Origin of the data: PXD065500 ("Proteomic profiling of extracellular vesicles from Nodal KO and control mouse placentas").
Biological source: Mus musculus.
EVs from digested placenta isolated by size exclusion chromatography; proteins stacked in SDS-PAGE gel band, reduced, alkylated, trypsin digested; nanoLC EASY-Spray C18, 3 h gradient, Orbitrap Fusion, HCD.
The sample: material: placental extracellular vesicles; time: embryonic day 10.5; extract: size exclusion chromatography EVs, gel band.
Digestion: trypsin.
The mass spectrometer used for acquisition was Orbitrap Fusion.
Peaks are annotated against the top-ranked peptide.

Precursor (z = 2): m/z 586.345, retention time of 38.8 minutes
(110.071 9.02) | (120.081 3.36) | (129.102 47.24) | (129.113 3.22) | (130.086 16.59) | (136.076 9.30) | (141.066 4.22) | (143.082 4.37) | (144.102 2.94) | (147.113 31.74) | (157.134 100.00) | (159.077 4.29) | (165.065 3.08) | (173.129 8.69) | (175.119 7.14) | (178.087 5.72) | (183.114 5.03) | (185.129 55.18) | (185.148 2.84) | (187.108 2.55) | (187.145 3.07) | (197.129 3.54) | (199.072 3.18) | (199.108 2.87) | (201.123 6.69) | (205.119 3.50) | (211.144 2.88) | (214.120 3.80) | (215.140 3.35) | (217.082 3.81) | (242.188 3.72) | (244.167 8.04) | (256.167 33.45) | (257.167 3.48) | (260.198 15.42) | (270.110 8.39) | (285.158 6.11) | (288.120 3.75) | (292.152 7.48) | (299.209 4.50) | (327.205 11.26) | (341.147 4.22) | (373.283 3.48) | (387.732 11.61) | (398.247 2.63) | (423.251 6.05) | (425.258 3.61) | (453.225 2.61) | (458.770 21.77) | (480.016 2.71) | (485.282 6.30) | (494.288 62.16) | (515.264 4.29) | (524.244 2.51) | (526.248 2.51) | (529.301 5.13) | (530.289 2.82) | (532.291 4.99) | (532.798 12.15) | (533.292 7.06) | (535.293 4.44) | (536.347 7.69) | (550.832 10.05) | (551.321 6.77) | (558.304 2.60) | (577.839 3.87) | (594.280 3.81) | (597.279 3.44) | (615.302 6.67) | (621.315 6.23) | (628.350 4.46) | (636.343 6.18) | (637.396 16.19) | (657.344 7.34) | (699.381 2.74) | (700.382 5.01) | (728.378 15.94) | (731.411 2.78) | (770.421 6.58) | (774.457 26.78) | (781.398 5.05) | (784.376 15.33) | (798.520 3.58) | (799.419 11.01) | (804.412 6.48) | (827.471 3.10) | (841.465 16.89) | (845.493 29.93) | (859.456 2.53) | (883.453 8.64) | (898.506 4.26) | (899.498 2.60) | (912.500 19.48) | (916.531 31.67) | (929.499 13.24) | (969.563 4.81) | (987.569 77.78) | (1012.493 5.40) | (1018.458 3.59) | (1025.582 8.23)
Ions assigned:
110.07 → immonium H
129.10 → y1-H2O
130.09 → y1-NH3
136.08 → immonium Y
143.08 → internal-AA
147.11 → y1
157.13 → a2
185.13 → b2
214.12 → internal-AAA
242.19 → y2-H2O
256.17 → b3
257.17 → b3 M+1
260.20 → y2
299.21 → a4
327.21 → b4
373.28 → y3
387.73 → y6 2+
398.25 → b5
423.25 → y7 2+
458.77 → y8 2+
485.28 → y9-H2O 2+
494.29 → y9 2+
515.26 → internal-HTYL
536.35 → y4
550.83 → y10 2+
577.84 → parent-NH3 2+
636.34 → b7
637.40 → y5
774.46 → y6
781.40 → b8-H2O
799.42 → b8
845.49 → y7
899.50 → y8-NH3
912.50 → b9
916.53 → y8
969.56 → y9-H2O
987.57 → y9
1025.58 → b10
Assignment: AIAAAHTYLLK
ID confidence: confident, 99%
PTMs: none; Molecular formula: C55H90N14O14; Monoisotopic mass: 1170.6761 Da; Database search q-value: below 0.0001; Source protein: Cartilage-associated protein (Crtap, Q9CYD3); Protein positions: 163-173; Organism: Mus musculus